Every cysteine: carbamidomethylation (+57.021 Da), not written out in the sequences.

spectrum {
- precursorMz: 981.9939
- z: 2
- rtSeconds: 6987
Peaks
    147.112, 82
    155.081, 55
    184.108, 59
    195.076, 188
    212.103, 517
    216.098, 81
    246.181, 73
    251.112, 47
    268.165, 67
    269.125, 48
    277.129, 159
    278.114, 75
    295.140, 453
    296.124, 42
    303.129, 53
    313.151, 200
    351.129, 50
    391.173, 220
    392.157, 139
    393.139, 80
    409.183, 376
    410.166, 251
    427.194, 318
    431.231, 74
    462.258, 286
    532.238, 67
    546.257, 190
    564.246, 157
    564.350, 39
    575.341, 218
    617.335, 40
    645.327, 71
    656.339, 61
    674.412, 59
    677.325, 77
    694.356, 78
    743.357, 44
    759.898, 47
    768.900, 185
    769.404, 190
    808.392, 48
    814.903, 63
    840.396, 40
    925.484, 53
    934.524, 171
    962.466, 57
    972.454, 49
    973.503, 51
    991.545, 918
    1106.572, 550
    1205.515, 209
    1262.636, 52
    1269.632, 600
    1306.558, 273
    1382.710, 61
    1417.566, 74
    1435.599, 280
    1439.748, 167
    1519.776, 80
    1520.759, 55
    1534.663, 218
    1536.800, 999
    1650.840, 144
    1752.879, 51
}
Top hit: NPTNPGLYN[Deamidated]GPYVISEVK
Conf.: firm
Elemental formula: C89H135N21O29
Calculated monoisotopic mass: 1961.9735 Da
Precursor mass error: -0.1 ppm
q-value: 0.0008
Taxon: Bdellovibrio bacteriovorus
Neutral mass: 1961.973 Da
Order not fixed by the main ion series: N1-P2, P11-Y12, S15-E16
Identified fragments:
  147.112 y1
  155.081 int PG
  184.108 a2
  195.076 b2-NH3
  212.103 b2
  216.098 int TN
  246.181 y2
  268.165 int PGL
  269.125 int NPG
  295.140 b3-H2O
  296.124 b3-NH3
  313.151 b3
  409.183 b4-H2O
  410.166 b4-NH3
  427.194 b4
  431.231 int PGLY
  462.258 y4
  546.257 int PGLYN[Deamidated]
  564.246 b6-NH3
  575.341 y5
  674.412 y6
  677.325 b7-NH3
  694.356 b7
  759.898 y14-H2O^2
  768.900 y14^2
  769.404 y14^2 iso1
  840.396 b8-NH3
  934.524 y8
  972.454 b9
  991.545 y9
  1106.572 y10
  1269.632 y11
  1382.710 y12
  1439.748 y13
  1519.776 y14-NH3
  1536.800 y14
  1650.840 y15

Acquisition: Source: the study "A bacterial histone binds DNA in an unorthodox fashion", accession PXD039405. Sample details: organism: Bdellovibrio bacteriovorus; material: cells; extract: whole cell extract; method: Q Exactive, HCD, 120 min gradient. Digestion: trypsin. Fragment ions were generated by HCD.